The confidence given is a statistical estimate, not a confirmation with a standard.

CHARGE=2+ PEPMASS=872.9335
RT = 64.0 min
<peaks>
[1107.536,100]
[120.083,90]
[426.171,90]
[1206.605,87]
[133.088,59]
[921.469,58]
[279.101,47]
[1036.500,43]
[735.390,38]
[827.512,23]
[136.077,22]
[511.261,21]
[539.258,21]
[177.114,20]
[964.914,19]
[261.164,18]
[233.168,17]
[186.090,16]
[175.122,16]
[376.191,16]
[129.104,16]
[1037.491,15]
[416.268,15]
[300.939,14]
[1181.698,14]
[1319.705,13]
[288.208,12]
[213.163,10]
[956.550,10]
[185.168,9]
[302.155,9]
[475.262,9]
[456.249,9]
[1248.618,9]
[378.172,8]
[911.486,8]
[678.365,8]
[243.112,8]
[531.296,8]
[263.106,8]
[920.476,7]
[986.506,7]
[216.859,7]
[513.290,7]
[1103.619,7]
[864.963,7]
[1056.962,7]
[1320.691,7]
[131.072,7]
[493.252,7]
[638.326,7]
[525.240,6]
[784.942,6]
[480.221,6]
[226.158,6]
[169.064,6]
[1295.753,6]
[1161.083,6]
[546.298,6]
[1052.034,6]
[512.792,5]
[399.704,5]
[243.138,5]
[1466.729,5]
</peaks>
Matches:
1. YDFIVADWGFDQLR: high, 99%
PTMs: none
Precursor error: +15.3 ppm
Intensity explained: 66%
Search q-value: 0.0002
Source protein: YutD family protein (RAK27_00070, A0AAW9JXW3)
Protein's organism: Carnobacterium maltaromaticum
Residues whose order the peaks leave open: Y1-D2
Fragment matches: 175.122 -> y1, 288.208 -> y2, 416.268 -> y3, 531.296 -> y4, 678.365 -> y5, 735.390 -> y6, 921.469 -> y7, 1036.500 -> y8, 1107.536 -> y9, 1206.605 -> y10, 279.101 -> b2, 426.171 -> b3, 539.258 -> b4, 638.326 -> b5, 513.290 -> y4-H2O, 511.261 -> a4, 185.168 -> internal-IV-CO, 213.163 -> internal-IV, 233.168 -> internal-FI-CO, 261.164 -> internal-FI, 263.106 -> internal-DF, 376.191 -> internal-DFI, 475.262 -> internal-DFIV, 120.083 -> immonium F, 136.077 -> immonium Y

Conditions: Sample details: material: bacterial cells; medium: meat simulation medium; time: exponential growth phase. Enzyme used for proteolysis: trypsin. Setup: Q Exactive HF-X, HCD.